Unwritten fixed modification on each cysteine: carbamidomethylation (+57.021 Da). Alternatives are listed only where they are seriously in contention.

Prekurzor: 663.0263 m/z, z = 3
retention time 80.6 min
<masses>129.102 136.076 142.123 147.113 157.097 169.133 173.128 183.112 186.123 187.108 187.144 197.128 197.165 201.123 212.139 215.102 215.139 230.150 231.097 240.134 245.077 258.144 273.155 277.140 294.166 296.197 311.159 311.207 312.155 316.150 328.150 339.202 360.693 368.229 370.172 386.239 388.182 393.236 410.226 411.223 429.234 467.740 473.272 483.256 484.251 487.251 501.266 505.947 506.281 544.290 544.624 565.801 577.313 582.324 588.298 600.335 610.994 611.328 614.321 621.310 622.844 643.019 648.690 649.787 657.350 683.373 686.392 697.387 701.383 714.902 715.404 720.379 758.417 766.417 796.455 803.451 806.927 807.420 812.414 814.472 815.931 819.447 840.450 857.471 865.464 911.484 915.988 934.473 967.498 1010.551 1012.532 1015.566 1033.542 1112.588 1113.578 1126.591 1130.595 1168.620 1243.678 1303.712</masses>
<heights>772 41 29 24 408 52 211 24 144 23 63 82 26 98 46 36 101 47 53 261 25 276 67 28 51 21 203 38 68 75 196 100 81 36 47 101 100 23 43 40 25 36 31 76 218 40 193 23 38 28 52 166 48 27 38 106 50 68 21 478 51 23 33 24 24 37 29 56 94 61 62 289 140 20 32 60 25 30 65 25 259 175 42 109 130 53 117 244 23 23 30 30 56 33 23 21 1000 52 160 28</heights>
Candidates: {"(+43.01)-LTVDSGKLPVDVVHRPPD": "85%"}
PTMs: carbamylation on the N-terminus
Theoretical neutral mass: 1986.0534 Da
Matched intensity: 80%
Bond coverage: 16 of 17
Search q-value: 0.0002
Source protein: Uncharacterized protein LOC113496134 (LOC113496134, A0A7E5VRY9)
Protein positions: 1033-1050
Organism: Trichoplusia ni
Annotated peaks:
129.10	a(1)
157.10	b(1)
169.13	internal-PV-28
173.13	internal-TV-28
183.11	internal-TV-18
186.12	internal-GK
187.11	internal-VD-28
197.13	internal-PV
201.12	internal-TV
215.10	internal-VD
230.15	a(2)
231.10	y(2)
240.13	b(2)-18
258.14	b(2)
273.16	internal-SGK
294.17	internal-HR
311.16	y(5)^2+
312.16	internal-PVD
316.15	internal-TVD
328.15	y(3)
339.20	b(3)-18
360.69	y(6)^2+
386.24	internal-SGKL
388.18	internal-DSGK
393.24	internal-VHR
410.23	y(7)^2+
411.22	internal-PVDV
467.74	y(8)^2+
484.25	y(4)
544.29	y(15)^3+
544.62	y(15)^3+ iso1
565.80	y(10)^2+
577.31	y(16)^3+
610.99	y(17)^3+
611.33	y(17)^3+ iso1
621.31	y(5)
657.35	precursor-17^3+
686.39	y(12)^2+
714.90	y(13)^2+
715.40	y(13)^2+ iso1
720.38	y(6)
758.42	y(14)^2+
806.93	y(15)-18^2+
807.42	y(15)-17^2+
815.93	y(15)^2+
819.45	y(7)
840.45	b(8)-17
857.47	b(8)
865.46	y(16)^2+
915.99	y(17)^2+
934.47	y(8)
1033.54	y(9)
1112.59	y(10)-18
1130.60	y(10)
1168.62	b(11)
1243.68	y(11)

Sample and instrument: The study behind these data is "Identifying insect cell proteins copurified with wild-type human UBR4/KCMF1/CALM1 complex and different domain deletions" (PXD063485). Species sampled: Trichoplusia ni. Sample conditions: strain: High Five cells; material: purified recombinant human UBR4/KCMF1/CALM1 complex with copurified insect proteins; extract: HisTrap affinity and size-exclusion purification. Digestion was done with trypsin. Instrument = Orbitrap Exploris 480; fragmentation = HCD.